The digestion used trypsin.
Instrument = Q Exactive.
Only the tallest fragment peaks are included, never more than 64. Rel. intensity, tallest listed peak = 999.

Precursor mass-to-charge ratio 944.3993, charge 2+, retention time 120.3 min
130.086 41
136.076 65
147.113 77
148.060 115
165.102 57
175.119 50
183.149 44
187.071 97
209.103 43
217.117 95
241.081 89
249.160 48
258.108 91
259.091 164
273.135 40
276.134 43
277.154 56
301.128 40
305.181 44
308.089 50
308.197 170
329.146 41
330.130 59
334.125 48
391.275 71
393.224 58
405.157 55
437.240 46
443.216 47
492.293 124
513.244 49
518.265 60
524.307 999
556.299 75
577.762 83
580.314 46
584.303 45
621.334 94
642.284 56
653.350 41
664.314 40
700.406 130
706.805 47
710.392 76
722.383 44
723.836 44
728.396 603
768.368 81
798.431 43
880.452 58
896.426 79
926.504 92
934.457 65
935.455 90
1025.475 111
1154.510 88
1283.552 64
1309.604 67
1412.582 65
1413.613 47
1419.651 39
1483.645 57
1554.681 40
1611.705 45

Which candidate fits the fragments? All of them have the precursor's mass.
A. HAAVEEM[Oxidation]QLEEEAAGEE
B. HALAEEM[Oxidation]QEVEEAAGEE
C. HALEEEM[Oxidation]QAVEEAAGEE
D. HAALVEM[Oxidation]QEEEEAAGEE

It's D: HAALVEM[Oxidation]QEEEEAAGEE. Looking at matched b and y ions, we get 15 for A, 14 for B, 13 for C and 20 for D.

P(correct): 99%
Annotation: 148.060 = y1 | 334.125 = y3 | 405.157 = y4 | 209.103 = b2 | 393.224 = b4 | 492.293 = b5 | 621.334 = b6 | 768.368 = b7 | 896.426 = b8 | 1025.475 = b9 | 513.244 = b9++ | 1154.510 = b10 | 577.762 = b10++ | 1283.552 = b11 | 642.284 = b11++ | 1412.582 = b12 | 706.805 = b12++ | 1483.645 = b13 | 1554.681 = b14 | 1611.705 = b15 | 259.091 = y2-H2O | 258.108 = int. AGE | 329.146 = int. EAAG | 330.130 = int. EEA
Likely co-fragmented peptide: YLYHSSSNPDAAFQSAK [z=2] - 147.113 = y1 | 277.154 = b2 | 305.181 = y3 | 722.383 = y7 | 934.457 = y9 | 1309.604 = y13